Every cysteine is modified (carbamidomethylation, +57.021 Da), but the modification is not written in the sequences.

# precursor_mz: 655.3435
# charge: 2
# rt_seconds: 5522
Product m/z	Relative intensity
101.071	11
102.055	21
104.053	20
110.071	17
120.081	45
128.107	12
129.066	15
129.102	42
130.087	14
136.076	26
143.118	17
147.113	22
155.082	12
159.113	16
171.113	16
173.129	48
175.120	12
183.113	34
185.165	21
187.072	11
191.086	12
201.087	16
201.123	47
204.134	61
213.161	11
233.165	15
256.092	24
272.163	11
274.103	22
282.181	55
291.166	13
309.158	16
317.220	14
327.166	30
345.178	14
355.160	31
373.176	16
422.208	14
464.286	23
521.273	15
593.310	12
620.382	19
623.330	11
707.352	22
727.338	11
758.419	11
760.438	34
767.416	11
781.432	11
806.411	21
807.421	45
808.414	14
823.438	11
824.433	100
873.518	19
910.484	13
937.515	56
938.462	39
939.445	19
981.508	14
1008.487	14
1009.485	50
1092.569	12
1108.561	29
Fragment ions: y1 147.113; y2 204.134; y3 317.220; y4 464.286; y6 620.382; y7 767.416; y8 824.433; y9 937.515; b2 187.072; b3 274.103; b4 373.176; y1-H2O 129.102; y1-NH3 130.087; y8-CH4SO 760.438; y8-NH3 807.421; y9-CH4SO 873.518; b3-H2O 256.092; b4-H2O 355.160; a1 102.055; a4 345.178; Imm-M 104.053; Imm-F 120.081
Leading candidate: EGSVLGM[+15.9949]GVFIGK
How sure: secure, 99%
Chemical formula: C58H96N14O18S; Theoretical neutral mass: 1308.6748 Da; Precursor mass error: -1.8 ppm; Bond coverage: 10 of 12
Probable co-eluting peptide: VTVAMVDAVMSGK/2 at m/z 654.34, with b2 201.123; y3 291.166; y4 422.208; y5 521.273; y8 806.411; y10 1008.487

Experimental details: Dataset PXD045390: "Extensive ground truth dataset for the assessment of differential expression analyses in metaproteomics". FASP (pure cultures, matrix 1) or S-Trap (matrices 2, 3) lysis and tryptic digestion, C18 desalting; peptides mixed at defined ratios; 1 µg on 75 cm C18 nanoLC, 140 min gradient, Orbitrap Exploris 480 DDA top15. The peptides result from digestion with trypsin. Instrument used: Orbitrap Exploris 480. Fragmentation used: HCD.